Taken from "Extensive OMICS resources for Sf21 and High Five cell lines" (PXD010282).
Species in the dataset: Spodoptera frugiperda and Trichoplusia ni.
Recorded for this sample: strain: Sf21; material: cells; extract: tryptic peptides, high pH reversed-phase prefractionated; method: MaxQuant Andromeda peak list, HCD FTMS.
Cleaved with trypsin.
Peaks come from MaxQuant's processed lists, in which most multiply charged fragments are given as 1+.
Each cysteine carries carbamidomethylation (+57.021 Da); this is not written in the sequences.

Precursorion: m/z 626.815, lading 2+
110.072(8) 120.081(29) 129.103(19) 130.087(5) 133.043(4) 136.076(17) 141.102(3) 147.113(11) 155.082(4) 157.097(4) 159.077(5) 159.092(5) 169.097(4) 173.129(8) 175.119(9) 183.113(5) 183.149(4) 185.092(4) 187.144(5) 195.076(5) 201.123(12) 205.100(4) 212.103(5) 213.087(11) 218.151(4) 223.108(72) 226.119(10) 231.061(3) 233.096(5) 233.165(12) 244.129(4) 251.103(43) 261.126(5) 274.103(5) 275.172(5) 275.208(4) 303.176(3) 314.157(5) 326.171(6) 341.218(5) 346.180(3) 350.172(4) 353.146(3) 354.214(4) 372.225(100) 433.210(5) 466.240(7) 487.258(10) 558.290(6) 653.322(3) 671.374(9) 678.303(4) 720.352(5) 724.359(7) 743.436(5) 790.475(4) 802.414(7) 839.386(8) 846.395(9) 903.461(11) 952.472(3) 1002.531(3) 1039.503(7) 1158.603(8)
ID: SYVTMLADPGAK - 99%
Mods: none; Monoisotopic mass: 1251.6169 Da; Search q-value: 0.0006; Stretches of unproven order: S1-Y2, A7-D8
Assignments: 147.113 [y1 +K]; 218.151 [y2 +A]; 275.172 [y3 +G]; 372.225 [y4 +P]; 558.290 [y6 +AD]; 671.374 [y7 +L]; 802.414 [y8 +M]; 903.461 [y9 +T]; 1002.531 [y10 +V]; 251.103 [b2 +SY]; 350.172 [b3 +V]; 129.103 [y1-H2O]; 130.087 [y1-NH3]; 201.123 [y2-NH3]; 354.214 [y4-H2O]; 433.210 [b4-H2O]; 223.108 [a2]; 155.082 [internal PG]; 185.092 [internal DP-CO]; 205.100 [internal TM-CO]; 213.087 [internal DP]; 226.119 [internal PGA]; 233.096 [internal TM]; 346.180 [internal TML]; 136.076 [immonium Y]